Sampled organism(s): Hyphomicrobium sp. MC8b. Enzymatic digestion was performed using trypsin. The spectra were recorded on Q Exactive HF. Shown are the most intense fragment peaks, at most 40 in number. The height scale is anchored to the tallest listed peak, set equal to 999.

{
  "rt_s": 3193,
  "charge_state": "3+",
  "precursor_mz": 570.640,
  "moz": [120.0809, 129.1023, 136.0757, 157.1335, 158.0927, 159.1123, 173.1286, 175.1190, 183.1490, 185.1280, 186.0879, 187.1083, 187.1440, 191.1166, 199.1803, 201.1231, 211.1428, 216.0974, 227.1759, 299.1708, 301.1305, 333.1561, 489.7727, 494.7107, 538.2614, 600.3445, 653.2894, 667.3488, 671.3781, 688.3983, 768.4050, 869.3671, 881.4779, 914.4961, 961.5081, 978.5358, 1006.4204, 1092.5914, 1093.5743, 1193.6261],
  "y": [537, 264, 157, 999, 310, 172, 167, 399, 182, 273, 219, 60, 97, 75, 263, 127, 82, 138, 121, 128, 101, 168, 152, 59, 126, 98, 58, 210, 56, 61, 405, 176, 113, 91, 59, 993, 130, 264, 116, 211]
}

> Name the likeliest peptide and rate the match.
AINAFTNPLTNSYKR, probability 0.99

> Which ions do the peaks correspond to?
120.0809 F immonium
136.0757 Y immonium
157.1335 a2+
158.0927 y1-NH3+
175.1190 y1+
183.1490 internal-PL-CO
185.1280 b2+
186.0879 internal-NA
211.1428 internal-PL
216.0974 internal-TN
299.1708 b3+
333.1561 internal-NAF
489.7727 y8++
667.3488 y5+
768.4050 y6+
881.4779 y7+
961.5081 y8-NH3+
978.5358 y8+
1092.5914 y9+
1193.6261 y10+

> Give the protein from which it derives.
Glutamine synthetase (SAMN04488557_1075, A0A1I7N2D0, Hyphomicrobium facile), residues 308 to 322 (other genes whose proteins hold it: 1).

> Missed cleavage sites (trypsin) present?
The missed-cleavage count is 1, with no cut after K14.

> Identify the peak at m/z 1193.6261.
The m/z 1193.6261 peak is y10+, meaning the last 10 residues (TNPLTNSYKR), charge 1+.